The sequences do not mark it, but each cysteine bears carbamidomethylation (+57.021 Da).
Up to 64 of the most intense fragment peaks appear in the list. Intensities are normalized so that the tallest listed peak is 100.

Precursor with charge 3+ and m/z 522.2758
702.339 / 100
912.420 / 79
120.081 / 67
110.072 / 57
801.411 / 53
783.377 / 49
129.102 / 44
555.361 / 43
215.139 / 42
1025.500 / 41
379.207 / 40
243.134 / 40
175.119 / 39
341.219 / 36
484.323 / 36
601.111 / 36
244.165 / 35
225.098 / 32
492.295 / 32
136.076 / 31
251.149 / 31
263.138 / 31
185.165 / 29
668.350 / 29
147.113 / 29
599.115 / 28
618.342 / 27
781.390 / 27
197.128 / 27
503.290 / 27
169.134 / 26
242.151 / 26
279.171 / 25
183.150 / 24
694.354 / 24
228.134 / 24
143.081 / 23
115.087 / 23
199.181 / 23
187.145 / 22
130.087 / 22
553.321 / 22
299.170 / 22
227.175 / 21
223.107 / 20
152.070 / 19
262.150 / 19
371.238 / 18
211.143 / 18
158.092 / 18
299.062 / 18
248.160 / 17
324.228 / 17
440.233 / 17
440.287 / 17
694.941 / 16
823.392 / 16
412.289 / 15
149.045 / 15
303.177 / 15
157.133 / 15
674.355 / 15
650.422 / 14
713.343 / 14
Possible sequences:
1) AAVLNALEDDLHQR: 99%
Modified residues: none; Chemical formula: C66H109N21O23; Theoretical neutral mass: 1563.8005 Da; Matched intensity: 27%; Cleavages seen: 10 of 13; Organism: Apis mellifera; Observed mass: 1563.806 Da; Order taken from the database: L4-A6
Fragment ions:
- 175.119: y1
- 303.177: y2
- 440.233: y3
- 553.321: y4
- 668.350: y5
- 783.377: y6
- 912.420: y7
- 1025.500: y8
- 143.081: b2
- 242.151: b3
- 158.092: y1-NH3
- 115.087: a2
- 299.170: LNA internal
- 379.207: LHQ internal
- 110.072: imm H

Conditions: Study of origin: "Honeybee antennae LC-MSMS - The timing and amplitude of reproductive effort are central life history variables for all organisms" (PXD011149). The biological material was derived from Apis mellifera. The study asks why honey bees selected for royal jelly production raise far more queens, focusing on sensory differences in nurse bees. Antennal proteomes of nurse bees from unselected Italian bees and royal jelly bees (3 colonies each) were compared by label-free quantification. Nurse bee antennae homogenized in liquid nitrogen, urea/thiourea/CHAPS lysis, trypsin digestion, high pH reversed-phase fractionation into 7 fractions; nano-LC-MS/MS on Q Exactive HF with EASY-nLC 1200; label-free quantification in PEAKS. The proteins were cleaved with trypsin.